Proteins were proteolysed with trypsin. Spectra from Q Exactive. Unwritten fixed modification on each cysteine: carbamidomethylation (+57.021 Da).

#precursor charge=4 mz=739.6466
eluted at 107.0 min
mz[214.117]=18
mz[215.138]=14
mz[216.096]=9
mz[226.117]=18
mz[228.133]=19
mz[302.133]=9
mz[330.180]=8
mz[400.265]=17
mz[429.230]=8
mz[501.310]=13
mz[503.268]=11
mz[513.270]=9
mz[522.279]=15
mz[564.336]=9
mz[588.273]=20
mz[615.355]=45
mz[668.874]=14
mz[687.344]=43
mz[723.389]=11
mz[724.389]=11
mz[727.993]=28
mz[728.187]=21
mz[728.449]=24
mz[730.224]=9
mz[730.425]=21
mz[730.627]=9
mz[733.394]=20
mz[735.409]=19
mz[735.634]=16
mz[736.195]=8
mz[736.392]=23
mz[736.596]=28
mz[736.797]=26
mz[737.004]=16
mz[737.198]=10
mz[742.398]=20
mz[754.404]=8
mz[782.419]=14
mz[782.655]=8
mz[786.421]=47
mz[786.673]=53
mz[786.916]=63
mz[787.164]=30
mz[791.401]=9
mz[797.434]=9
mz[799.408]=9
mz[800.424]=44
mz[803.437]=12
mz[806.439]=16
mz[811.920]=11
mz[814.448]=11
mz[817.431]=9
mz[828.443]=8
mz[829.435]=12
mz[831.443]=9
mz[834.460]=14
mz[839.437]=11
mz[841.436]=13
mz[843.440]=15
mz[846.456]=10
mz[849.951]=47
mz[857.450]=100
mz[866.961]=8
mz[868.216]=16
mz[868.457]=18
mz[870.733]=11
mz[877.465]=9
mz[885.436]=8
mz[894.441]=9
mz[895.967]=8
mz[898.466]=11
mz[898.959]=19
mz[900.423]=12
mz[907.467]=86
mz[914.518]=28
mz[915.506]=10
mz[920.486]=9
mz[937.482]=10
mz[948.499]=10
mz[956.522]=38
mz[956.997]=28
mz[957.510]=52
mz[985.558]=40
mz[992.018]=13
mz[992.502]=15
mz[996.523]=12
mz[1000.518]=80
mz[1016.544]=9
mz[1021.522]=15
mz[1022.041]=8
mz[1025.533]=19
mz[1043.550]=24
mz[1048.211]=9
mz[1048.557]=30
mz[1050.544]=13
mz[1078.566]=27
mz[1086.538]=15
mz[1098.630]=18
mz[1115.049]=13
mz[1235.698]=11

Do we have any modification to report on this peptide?
Negative.

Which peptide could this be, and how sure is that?
1. KLGCEVLGVSVDSQFTHLAWINTPRK, 99%

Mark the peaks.
internal-SQ	216.10
internal-IN	228.13
internal-SVD	302.13
y3	400.27
b8^2	429.23
y4	501.31
b10-H2O^2	513.27
b10^2	522.28
b5	588.27
y5	615.36
y11^2	668.87
b6	687.34
y6	728.45
y12-H2O^2	733.39
y12^2	742.40
b7-H2O	782.42
y13-H2O^2	797.43
b7	800.42
y13^2	806.44
b8-H2O	839.44
y14-NH3^2	841.44
y14^2	849.95
b8	857.45
y15-H2O^2	898.47
y15-NH3^2	898.96
y15^2	907.47
y7	914.52
y16-NH3^2	948.50
b9	956.52
y16^2	957.00
y8	985.56
y17-NH3^2	992.02
y17^2	1000.52
b19^2	1021.52
b10-H2O	1025.53
b10	1043.55
y19^2	1078.57
y9	1098.63
y10	1235.70